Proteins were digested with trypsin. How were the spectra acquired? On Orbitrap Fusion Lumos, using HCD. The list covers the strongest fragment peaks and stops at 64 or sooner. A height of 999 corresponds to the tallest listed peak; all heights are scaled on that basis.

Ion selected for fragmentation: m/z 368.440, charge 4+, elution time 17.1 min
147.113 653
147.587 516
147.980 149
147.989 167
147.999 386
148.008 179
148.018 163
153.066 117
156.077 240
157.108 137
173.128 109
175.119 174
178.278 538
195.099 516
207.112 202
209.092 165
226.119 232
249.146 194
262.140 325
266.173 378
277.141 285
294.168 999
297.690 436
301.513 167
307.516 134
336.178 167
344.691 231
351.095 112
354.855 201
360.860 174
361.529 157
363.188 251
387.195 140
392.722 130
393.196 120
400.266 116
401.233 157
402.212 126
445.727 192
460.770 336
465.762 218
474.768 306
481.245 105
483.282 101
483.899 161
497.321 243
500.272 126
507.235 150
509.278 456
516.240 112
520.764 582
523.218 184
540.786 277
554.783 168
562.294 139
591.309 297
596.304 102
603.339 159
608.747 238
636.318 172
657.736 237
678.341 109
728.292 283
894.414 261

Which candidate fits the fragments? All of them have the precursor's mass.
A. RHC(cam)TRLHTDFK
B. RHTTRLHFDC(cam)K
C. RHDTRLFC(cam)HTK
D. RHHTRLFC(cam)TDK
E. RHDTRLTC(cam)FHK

Choose D, RHHTRLFC(cam)TDK.

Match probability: 0.99
Assigned peaks: 147.113 [y1]; 147.587 [b2^2]; 207.112 [b3-18^2]; 262.140 [y2]; 266.173 [a2]; 277.141 [b2-17]; 294.168 [b2]; 336.178 [b5-17^2]; 344.691 [b5^2]; 363.188 [y3]; 392.722 [b6-17^2]; 393.196 [y9^3]; 401.233 [b6^2]; 465.762 [b7-18^2]; 474.768 [b7^2]; 520.764 [y8^2]; 523.218 [y4]; 554.783 [b8^2]; 596.304 [b9-18^2]